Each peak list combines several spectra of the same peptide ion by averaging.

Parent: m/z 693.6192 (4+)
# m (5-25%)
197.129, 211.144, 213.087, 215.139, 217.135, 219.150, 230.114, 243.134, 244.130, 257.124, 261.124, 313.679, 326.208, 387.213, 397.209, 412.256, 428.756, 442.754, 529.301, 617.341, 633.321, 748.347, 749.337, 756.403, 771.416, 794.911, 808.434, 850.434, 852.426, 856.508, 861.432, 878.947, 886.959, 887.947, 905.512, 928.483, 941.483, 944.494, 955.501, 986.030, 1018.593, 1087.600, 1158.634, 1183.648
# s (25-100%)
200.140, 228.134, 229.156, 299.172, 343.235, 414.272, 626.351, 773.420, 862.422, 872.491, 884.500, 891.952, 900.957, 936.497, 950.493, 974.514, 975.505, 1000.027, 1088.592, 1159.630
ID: AFRELPGLIADGRDMGTVVFPDAPVK
P(correct): 99%
Calculated monoisotopic mass: 2770.4476 Da
Explained intensity: 56%
Bond coverage: 15 of 25
Protein: Cytidylate kinase (cmk, P0A6I0)
Taxon: Escherichia coli
What each peak is: 626.351: y6, 950.493: b18^2, 773.420: y7, 891.952: b17-18^2, 884.500: b8, 900.957: b17^2, 414.272: y4, 343.235: y3, 229.156: y2-17, 1000.027: b19^2, 872.491: y8, 313.679: y6^2, 887.947: y17^2, 771.416: b7, 878.947: y17-18^2, 215.139: internal EL-28, 442.754: b8^2, 1183.648: b11, 211.144: internal LP, 856.508: a8, 850.434: b16^2, 197.129: internal PV, 941.483: b18-18^2, 756.403: b14^2, 529.301: y5, 387.213: y7^2, 326.208: y3-17, 852.426: y16^2, 213.087: internal PD, 944.494: y18^2, 617.341: b5, 397.209: internal ELPG, 794.911: y15^2, 243.134: internal EL

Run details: In terms of species, the sample is from Escherichia coli. Fragmentation type: HCD.